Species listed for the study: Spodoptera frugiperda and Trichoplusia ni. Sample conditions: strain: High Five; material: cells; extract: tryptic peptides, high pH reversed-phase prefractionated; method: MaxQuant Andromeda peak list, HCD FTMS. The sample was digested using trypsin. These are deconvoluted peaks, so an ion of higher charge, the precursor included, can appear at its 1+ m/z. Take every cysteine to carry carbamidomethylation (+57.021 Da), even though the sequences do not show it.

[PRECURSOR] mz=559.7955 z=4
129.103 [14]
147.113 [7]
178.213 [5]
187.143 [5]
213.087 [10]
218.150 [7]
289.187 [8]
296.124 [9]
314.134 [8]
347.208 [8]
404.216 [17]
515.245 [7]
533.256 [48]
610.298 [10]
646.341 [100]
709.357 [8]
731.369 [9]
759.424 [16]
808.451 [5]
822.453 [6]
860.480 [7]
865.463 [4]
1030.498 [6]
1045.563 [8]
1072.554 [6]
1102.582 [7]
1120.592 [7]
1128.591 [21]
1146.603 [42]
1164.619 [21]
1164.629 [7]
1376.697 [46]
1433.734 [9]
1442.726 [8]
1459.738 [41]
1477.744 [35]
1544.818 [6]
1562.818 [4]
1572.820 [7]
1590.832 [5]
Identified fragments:
  147.11 y1+ +K
  218.15 y2+ +A
  289.19 y3+ +A
  404.22 y4+ +D
  533.26 y5+ +E
  646.34 y6+ +L
  759.42 y7+ +L
  860.48 y8+ +T
  1072.55 y10+ +PD
  347.21 b3+ +KAF
  808.45 b7+
  865.46 b8+ +G
  1164.62 b11+ +PTT
  1376.70 b13+ +PD
  1477.74 b14+ +T
  1590.83 b15+ +L
  129.10 y1-H2O+
  515.25 y5-H2O+
  1045.56 b10-H2O+
  1146.60 b11-H2O+
  1459.74 b14-H2O+
  1572.82 b15-H2O+
  213.09 internal-PD
  296.12 internal-TPD-H2O
  314.13 internal-TPD
Leading candidate: KAFPINHGPTTPDTLLEDAAK
Match confidence: 0.99
Could also be: nothing close
Chemical formula: C100H158N26O32; Monoisotopic mass: 2235.1535 Da; Backbone bonds with an ion: 12 of 20; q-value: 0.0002; Order taken from the database: K1-F3, P4-H7, P9-T11, P12-D13